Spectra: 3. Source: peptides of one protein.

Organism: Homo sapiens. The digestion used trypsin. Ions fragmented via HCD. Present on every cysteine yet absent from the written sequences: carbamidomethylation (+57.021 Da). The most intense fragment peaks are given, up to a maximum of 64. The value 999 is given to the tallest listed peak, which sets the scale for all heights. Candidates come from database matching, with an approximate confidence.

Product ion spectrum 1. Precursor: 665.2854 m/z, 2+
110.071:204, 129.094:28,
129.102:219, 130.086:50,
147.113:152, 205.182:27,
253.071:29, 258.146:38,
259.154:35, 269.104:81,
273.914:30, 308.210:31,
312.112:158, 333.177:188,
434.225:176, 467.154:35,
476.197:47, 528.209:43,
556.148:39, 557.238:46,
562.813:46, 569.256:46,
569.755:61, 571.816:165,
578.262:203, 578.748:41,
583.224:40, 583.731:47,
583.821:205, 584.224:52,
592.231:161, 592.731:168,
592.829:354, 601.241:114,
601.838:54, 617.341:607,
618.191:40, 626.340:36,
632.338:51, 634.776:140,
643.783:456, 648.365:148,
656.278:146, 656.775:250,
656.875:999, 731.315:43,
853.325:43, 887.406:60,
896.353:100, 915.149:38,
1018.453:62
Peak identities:
  147.113 y_1
  333.177 y_3
  434.225 y_4
  731.315 y_6
  887.406 y_7
  1018.453 y_8
  578.262 y_9^2
  312.112 b_2
  896.353 b_6
  592.231 b_9^2
  129.102 y_1-H2O
  130.086 y_1-NH3
  258.146 y_2-H2O
  569.256 y_9-H2O^2
  583.224 b_9-H2O^2
  656.278 precursor-H2O^2
  656.775 precursor-NH3^2
  110.071 imm H
  569.755 y_9-H2O^2 isotope
  583.731 b_9-H2O^2 isotope
  592.731 b_9^2 isotope
Best hit: (+43.01)-MHMRCHTGEK
Probability: 0.99

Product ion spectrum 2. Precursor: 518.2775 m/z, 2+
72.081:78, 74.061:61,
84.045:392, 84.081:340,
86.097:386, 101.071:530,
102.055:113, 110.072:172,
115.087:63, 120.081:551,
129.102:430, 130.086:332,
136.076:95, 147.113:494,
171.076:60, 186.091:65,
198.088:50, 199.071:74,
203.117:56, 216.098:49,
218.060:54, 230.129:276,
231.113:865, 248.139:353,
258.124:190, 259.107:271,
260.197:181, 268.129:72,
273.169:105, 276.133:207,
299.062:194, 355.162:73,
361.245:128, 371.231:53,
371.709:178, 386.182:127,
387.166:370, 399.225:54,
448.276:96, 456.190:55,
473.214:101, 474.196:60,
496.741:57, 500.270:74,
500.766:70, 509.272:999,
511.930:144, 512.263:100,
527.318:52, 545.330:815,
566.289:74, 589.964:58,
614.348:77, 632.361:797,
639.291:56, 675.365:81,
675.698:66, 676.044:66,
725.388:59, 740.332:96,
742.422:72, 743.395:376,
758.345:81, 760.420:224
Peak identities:
  147.113 y_1
  260.197 y_2
  361.245 y_3
  448.276 y_4
  545.330 y_5
  273.169 y_5^2
  632.361 y_6
  760.420 y_7
  276.133 b_2
  129.102 y_1-H2O
  130.086 y_1-NH3
  527.318 y_5-H2O
  614.348 y_6-H2O
  743.395 y_7-NH3
  371.709 y_7-H2O^2
  258.124 b_2-H2O
  259.107 b_2-NH3
  386.182 b_3-H2O
  387.166 b_3-NH3
  473.214 b_4-H2O
  474.196 b_4-NH3
  758.345 b_7-H2O
  101.071 a_1
  248.139 a_2
  509.272 precursor-H2O^2
  198.088 int(QS-H2O)
  216.098 int(QS)
  399.225 int(PSTL)
  74.061 imm T
  84.045 imm Q-NH3
  84.081 imm K-NH3
  86.097 imm L/I
  120.081 imm F
Best hit: QFQSPSTLK
Probability: 0.99

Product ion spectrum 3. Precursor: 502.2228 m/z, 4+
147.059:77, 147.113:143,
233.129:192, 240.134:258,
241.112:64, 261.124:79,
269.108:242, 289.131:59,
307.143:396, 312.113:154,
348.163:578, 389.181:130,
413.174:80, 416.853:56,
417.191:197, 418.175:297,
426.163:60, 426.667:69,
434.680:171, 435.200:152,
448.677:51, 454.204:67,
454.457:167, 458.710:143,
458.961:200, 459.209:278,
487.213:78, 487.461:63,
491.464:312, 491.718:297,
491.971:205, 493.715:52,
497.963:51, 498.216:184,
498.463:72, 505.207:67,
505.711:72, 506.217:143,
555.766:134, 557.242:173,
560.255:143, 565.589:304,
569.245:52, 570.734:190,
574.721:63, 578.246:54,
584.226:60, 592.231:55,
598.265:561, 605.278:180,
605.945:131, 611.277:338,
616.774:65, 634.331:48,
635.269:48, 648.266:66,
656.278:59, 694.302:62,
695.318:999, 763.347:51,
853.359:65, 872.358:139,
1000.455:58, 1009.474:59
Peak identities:
  147.113 y_1
  307.143 y_2
  435.200 y_3
  598.265 y_4
  695.318 y_5
  348.163 y_5^2
  1009.474 y_8
  555.766 y_9^2
  565.589 y_13^3
  611.277 y_14^3
  458.710 y_14^4
  312.113 b_2
  448.677 b_6^2
  592.231 b_9^2
  656.278 b_10^2
  289.131 y_2-H2O
  417.191 y_3-H2O
  418.175 y_3-NH3
  147.059 a_1
  497.963 precursor-NH3^4
  233.129 int(PY-CO)
  241.112 int(HM-CO)
  261.124 int(PY)
  269.108 int(HM)
  389.181 int(PYQ)
  458.961 y_14^4 isotope
  459.209 y_14^4 2nd isotope
Best hit: (+43.01)-MHMRCHTGEKPYQCK
Probability: 0.99

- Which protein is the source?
  Zinc finger and BTB domain-containing protein 38 (ZBTB38, Q8NAP3).

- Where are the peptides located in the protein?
  QFQSPSTLK (1018-1026), MHMRCHTGEK (1027-1036), MHMRCHTGEKPYQCK (1027-1041).

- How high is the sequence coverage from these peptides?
  24 of 1195 residues; coverage 2%.